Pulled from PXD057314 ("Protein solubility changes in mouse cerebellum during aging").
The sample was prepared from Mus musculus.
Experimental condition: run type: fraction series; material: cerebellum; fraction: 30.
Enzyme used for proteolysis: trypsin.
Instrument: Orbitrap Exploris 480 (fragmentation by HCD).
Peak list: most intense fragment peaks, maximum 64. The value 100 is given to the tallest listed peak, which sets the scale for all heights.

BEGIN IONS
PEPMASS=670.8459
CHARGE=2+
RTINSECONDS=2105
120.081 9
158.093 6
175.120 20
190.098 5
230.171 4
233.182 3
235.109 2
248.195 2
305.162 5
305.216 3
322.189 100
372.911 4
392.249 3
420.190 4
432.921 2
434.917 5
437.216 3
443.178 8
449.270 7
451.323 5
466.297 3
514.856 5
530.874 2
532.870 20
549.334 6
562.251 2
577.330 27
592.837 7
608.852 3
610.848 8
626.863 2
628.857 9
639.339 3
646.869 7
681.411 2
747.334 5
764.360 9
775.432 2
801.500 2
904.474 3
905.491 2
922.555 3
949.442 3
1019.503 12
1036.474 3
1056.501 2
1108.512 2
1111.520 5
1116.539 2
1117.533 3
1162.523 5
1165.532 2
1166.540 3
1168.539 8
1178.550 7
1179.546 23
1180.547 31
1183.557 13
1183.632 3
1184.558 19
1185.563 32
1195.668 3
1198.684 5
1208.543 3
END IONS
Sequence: (tmtpro)-SGQPTEDFR
How sure: high, 99%
Molecular formula: C51[13C]7H90N14[15N]2O20
Monoisotopic mass: 1339.6693 Da
Precursor error: +5.9 ppm
Cleavages seen: 7 of 8
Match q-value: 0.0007
Source protein: Junctophilin-3 (Jph3, Q9ET77)
Protein positions: 549-557
Species: Mus musculus
Neutral mass: 1339.677 Da
Stretches of unproven order: P4-T5
Fragment assignments: 322.189 is y2+ | 577.330 is b3+ | 175.120 is y1+ | 1019.503 is b7+ | 120.081 is F immonium | 764.360 is y6+ | 443.178 is internal-PTED | 449.270 is b2+ | 549.334 is a3+ | 158.093 is y1-NH3+ | 305.162 is y2-NH3+ | 747.334 is y6-NH3+ | 420.190 is y3-NH3+ | 437.216 is y3+ | 305.216 is intact tag | 904.474 is b6+ | 392.249 is b1+ | 949.442 is y8+ | 775.432 is b5+